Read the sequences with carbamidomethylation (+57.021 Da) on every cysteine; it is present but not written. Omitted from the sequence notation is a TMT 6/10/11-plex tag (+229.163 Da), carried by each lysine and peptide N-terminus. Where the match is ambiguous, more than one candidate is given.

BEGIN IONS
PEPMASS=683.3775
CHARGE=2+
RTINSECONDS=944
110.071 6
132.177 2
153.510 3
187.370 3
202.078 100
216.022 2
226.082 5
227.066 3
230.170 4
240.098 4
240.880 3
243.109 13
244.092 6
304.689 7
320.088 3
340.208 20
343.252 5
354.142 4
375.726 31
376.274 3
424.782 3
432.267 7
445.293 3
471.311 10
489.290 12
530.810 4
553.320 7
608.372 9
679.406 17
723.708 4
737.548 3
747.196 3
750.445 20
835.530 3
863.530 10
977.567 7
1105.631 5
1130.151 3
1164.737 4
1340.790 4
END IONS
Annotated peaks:
m/z 343.252: b1+
m/z 471.311: b2+
m/z 608.372: b3+
m/z 679.406: b4+
m/z 750.445: b5+
m/z 375.726: b5++
m/z 863.530: b6+
m/z 432.267: b6++
m/z 977.567: b7+
m/z 489.290: b7++
m/z 1105.631: b8+
m/z 553.320: b8++
m/z 243.109: y2-H2O+
m/z 244.092: y2-NH3+
m/z 835.530: a6+
m/z 110.071: H immonium
m/z 230.170: cleaved tag
Proposed peptide: LQHAAINQQN
Est. probability: 0.99
Mods: only the fixed ones
Formula: C55[13C]4H97N18[15N]O18
Share of listed intensity explained: 47%
Cleavages seen: 8 of 9
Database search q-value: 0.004
Measured neutral mass: 1364.740 Da
Cleavage: one end was not made by the enzyme
Order not shown by the fragments: Q9-N10

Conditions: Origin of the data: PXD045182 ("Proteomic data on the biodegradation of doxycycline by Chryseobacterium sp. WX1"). The specimen is from Chryseobacterium sp. P567. Sample conditions: strain: WX1; material: cells; time: 24 h; medium: doxycycline degradation medium. Protein cleavage by trypsin. For these measurements the instrument was Orbitrap Exploris 480 and fragmentation was done by HCD.